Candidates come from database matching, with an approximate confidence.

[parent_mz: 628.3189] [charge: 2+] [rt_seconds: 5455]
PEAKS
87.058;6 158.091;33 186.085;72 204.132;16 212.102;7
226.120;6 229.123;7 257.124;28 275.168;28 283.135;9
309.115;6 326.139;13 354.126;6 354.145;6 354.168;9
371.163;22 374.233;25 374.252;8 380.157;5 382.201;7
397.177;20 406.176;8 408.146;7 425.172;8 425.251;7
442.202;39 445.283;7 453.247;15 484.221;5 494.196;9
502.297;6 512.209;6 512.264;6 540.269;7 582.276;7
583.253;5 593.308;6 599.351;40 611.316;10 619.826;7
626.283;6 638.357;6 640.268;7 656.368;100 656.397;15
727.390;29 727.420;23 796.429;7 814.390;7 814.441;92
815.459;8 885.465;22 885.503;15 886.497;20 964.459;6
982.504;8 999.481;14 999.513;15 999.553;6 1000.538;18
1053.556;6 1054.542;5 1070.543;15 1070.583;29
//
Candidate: (+57.02)-GAANASAGPGAVAGK
How sure: 70%
Fragment annotation:
204.132	y2
275.168	y3
374.233	y4
445.283	y5
502.297	y6
599.351	y7
656.368	y8
727.420	y9
814.441	y10
885.465	y11
999.513	y12
1070.543	y13
186.085	b2
257.124	b3
371.163	b4
442.202	b5
796.429	y10-H2O
982.504	y12-NH3
354.145	b4-NH3
425.172	b5-NH3
512.209	b6-NH3
583.253	b7-NH3
640.268	b8-NH3
964.459	b12-NH3
158.091	a2
229.123	a3
212.102	int(GPG)
283.135	int(AGPG)

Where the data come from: Sample conditions: organism: Helicobacter pylori. Digested with trypsin.